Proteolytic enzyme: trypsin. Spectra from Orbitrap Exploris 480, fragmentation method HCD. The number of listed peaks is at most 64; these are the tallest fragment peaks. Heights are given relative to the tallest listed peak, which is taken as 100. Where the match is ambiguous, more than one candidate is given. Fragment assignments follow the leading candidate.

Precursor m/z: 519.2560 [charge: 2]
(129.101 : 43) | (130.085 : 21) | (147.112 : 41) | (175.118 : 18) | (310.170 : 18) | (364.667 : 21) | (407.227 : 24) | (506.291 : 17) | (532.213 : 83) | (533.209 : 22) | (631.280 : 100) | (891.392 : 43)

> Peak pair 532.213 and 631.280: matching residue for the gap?
Observed difference: 99.067. Matching residue: valine (V). Residue mass: 99.068.

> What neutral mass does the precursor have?
The m/z less the proton mass (1.00728), all multiplied by 2, is 1036.497 Da.

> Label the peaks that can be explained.
147.112 y1 +K
310.170 y2 +Y
407.227 y3 +P
506.291 y4 +V
532.213 b4
631.280 b5 +V
364.667 b6^2+ +P
891.392 b7 +Y
129.101 y1-18
130.085 y1-17

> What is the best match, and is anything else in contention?
1) MREDVPYK: 98%

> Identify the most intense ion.
Ion: b5. m/z: 631.280. Corresponds to the first 5 residues (MREDV), charge 1+.

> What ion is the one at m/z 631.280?
The ion b5 accounts for m/z 631.280: the first 5 residues (MREDV), charge 1+.

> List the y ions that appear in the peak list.
y1, y2, y3 and y4.